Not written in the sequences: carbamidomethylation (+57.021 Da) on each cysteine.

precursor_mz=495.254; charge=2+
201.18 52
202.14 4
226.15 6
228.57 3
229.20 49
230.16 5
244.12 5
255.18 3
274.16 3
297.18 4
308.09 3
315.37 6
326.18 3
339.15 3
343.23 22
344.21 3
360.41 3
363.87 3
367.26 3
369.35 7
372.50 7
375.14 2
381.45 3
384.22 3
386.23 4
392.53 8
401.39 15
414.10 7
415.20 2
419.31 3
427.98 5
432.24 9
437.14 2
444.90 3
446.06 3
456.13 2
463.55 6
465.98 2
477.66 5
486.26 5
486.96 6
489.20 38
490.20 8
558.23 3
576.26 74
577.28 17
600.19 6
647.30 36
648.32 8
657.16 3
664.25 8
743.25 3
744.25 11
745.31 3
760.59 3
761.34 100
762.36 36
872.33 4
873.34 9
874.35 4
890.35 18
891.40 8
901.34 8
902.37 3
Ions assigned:
- y8, 761.34
- y6, 576.26
- a2, 201.18
- b2, 229.20
- y5, 489.20
- y8 iso1, 762.36
- y7, 647.30
- b3, 343.23
- y9, 890.35
- y6 iso1, 577.28
- y8-NH3, 744.25
- y9-NH3, 873.34
- y4, 432.24
- y7 iso1, 648.32
- y9 iso1, 891.40
- y5 iso1, 490.20
- b4, 414.10
- y9-H2O, 872.33
- a4, 386.23
- y9-NH3 iso1, 874.35
- y8-H2O, 743.25
- y8-NH3 iso1, 745.31
- b3-NH3, 326.18
- y2, 274.16
- y3, 375.14
Candidates: {"VENASGGTVR": "99%"}
Calculated monoisotopic mass: 988.4938 Da; Bond coverage: 8 of 9; Protein match: Nucleotide-binding protein BSU11020 (yitK, O06746); Protein's organism: Bacillus subtilis; Precursor neutral mass: 988.493 Da; Order taken from the database: V9-R10

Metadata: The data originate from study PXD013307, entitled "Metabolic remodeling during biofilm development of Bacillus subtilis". The sample was prepared from Bacillus subtilis subsp. subtilis NCIB 3610 = ATCC 6051 = DSM 10. Experimental condition: strain: NCIB 3610; material: pellicle biofilm cells; time: 32 h. Proteins were subjected to digestion with trypsin. The peptide ions were fragmented by HCD. Fragment masses are of low resolution, good to about 0.5 m/z.